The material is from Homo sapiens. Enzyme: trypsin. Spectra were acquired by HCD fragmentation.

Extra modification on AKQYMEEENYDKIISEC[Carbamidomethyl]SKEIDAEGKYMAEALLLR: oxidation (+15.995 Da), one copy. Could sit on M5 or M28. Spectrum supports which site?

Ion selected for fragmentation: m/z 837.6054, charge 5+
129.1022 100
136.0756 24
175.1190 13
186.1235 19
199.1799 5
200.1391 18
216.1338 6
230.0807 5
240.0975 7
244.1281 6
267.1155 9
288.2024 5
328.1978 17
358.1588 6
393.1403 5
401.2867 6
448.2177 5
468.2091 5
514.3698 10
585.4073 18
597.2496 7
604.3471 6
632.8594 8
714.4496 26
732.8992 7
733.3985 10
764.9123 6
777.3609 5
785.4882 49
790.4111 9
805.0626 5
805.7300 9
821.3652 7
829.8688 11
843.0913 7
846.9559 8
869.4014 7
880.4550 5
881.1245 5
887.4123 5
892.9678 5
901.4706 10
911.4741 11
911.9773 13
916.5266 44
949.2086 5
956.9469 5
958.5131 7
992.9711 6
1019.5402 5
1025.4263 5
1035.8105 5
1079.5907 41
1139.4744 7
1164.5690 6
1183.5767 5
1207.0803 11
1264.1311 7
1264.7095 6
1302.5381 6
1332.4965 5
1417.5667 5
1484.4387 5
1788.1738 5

The modification is on M5: AKQYM[Oxidation]EEENYDKIISEC[Carbamidomethyl]SKEIDAEGKYMAEALLLR. The signal assigned to b13++ at 829.8688, y8+ at 916.5266 and y9+ at 1079.5907 is compatible with M5 and not with M28.

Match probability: 0.98
Annotation: y1+ +R (175.1190) | y2+ +L (288.2024) | y3+ +L (401.2867) | y4+ +L (514.3698) | y5+ +A (585.4073) | y6+ +E (714.4496) | y7+ +A (785.4882) | y8+ +M (916.5266) | y9+ +Y (1079.5907) | y10++ +K (604.3471) | y11+ +G (1264.7095) | y11++ (632.8594) | y13++ +AE (732.8992) | y14++ +D (790.4111) | y15++ +I (846.9559) | y16++ +E (911.4741) | y21++ (1207.0803) | y21+++ (805.0626) | y23+++ +II (880.4550) | b2+ +AK (200.1391) | b3+ +Q (328.1978) | b8+ (1025.4263) | b9+ +N (1139.4744) | b10+ +Y (1302.5381) | b11+ +D (1417.5667) | b13++ +KI (829.8688) | b26+++ (1035.8105) | b13-NH3++ (821.3652) | GK internal (186.1235) | SK internal (216.1338) | DK internal (244.1281) | EID internal (358.1588) | NYD internal (393.1403) | imm Y (136.0756) | y13++ isotope (733.3985) | y16++ isotope (911.9773)